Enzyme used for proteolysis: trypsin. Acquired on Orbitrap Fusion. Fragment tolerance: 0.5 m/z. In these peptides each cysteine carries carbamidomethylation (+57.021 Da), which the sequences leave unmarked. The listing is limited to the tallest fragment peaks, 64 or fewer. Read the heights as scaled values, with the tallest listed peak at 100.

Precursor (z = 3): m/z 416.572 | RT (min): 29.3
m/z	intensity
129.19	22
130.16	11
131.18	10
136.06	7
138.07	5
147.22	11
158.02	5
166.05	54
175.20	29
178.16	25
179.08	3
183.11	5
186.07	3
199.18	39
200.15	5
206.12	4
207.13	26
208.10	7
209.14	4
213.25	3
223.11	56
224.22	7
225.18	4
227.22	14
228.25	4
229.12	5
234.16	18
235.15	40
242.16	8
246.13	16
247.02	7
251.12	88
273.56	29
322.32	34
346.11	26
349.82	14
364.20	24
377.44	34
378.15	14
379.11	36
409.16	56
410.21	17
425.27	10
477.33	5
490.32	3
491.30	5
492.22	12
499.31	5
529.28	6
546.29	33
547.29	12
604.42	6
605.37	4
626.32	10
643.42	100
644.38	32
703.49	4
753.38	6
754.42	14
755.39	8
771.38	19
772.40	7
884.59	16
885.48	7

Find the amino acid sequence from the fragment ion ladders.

Precursor (3+) at m/z 416.572: neutral mass 1246.694 Da.

y ladder, starting at 19.018 for water plus a proton, read from the C-terminus:
y1 175.20: +156.18 = R
y2 246.13: +70.93 = A
y3 409.16: +163.03 = Y
y4 546.29: +137.13 = H
y5 643.42: +97.13 = P
y6 771.38: +127.96 = K/Q
y7 884.59: +113.21 = L/I
Step from the last y ion to MH+: 363.11 = an unassigned stretch

b series (read from the N-terminus; start 1.007, a proton):
b2 251.12: +250.11 = possibly H + L/I, or S + Y
b3 364.20: +113.08 = L/I
b4 477.33: +113.13 = L/I

What the steps support is {250.11}LL(K/Q)PHYAR; they leave the rest open. I and L are not distinguished.

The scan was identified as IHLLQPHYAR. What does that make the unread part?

250.11: IH, 250.143 by calculation
Total: 1246.693 Da calculated, 1246.694 Da from the precursor.

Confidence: 0.99
Matched peaks: 175.20 y1, 246.13 y2, 409.16 y3, 546.29 y4, 273.56 y4^2+, 643.42 y5, 322.32 y5^2+, 771.38 y6, 884.59 y7, 499.31 y8^2+, 379.11 y9^3+, 251.12 b2, 364.20 b3, 477.33 b4, 229.12 y2-NH3, 529.28 y4-NH3, 626.32 y5-NH3, 223.11 a2, 136.06 imm. Y, 410.21 y3 13C, 547.29 y4 13C, 644.38 y5 13C, 772.40 y6 13C, 885.48 y7 13C